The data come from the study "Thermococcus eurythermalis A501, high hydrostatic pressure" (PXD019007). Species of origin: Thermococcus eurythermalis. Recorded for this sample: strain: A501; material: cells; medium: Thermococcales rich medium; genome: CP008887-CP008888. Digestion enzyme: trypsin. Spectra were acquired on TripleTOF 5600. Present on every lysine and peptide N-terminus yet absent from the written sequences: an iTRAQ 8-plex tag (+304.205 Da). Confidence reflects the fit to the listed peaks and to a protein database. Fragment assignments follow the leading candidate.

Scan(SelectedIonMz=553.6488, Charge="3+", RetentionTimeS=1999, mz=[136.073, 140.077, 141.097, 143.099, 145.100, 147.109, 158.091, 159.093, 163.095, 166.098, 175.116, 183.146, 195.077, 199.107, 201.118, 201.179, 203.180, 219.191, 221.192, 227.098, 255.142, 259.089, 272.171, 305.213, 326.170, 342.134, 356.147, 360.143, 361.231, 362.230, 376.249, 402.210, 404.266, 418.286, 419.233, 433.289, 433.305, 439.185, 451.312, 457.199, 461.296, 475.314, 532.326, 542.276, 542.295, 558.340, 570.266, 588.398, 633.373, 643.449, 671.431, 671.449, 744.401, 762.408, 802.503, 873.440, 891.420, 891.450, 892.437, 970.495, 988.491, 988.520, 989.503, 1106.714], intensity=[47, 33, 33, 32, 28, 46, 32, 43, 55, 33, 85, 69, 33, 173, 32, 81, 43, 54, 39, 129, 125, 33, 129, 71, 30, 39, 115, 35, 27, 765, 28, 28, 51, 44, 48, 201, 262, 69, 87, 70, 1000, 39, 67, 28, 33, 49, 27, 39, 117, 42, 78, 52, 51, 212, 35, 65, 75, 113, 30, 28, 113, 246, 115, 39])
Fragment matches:
175.116 y1
272.171 y2
419.233 y3
532.326 y4
633.373 y5
762.408 y6
891.450 y7
988.520 y8
362.230 b1
461.296 b2
558.340 b3
671.431 b4
158.091 y1-NH3
255.142 y2-NH3
402.210 y3-NH3
744.401 y6-H2O
873.440 y7-H2O
970.495 y8-H2O
542.295 y9-H2O²⁺
433.305 a2
259.089 int(EE)
Peptide: GVPIPEETLFPR
Confidence: firm
Other contenders: none close
Modifications: only the fixed ones | Chemical formula: C70[13C]7H123N18[15N]O21 | Error: -6.0 ppm | Share of listed intensity explained: 59% | Cleavages seen: 11 of 11 | Measured neutral mass: 1657.925 Da | Residues the ladder does not order: none